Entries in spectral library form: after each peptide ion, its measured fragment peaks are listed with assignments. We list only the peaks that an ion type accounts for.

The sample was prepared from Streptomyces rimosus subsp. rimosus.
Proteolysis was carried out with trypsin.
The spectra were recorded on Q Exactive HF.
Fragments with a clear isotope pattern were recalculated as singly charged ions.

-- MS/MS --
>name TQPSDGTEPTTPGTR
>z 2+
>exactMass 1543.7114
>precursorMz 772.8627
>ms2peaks
112.087; 1 immonium R-NH3 / 157.097; 2 PS-CO internal / 158.093; 2 y1-NH3 /
175.119; 23 y1 / 185.093; 6 PS internal / 202.120; 5 a2 /
212.103; 4 b2-H2O / 230.114; 24 b2 / 300.121; 5 PSD internal /
357.141; 2 PSDG internal / 365.196; 2 y7 2+ / 430.243; 11 y4 /
531.297; 1 y5 / 569.224; 5 b6-NH3 / 587.235; 6 PSDGTE internal /
729.390; 55 y7 / 858.433; 6 y8 / 959.489; 5 y9 /
1016.501; 17 y10 / 1131.535; 9 y11 / 1218.569; 7 y12 /
1297.607; 11 y13-H2O / 1298.589; 2 y13-NH3 / 1315.614; 100 y13
Confidence: high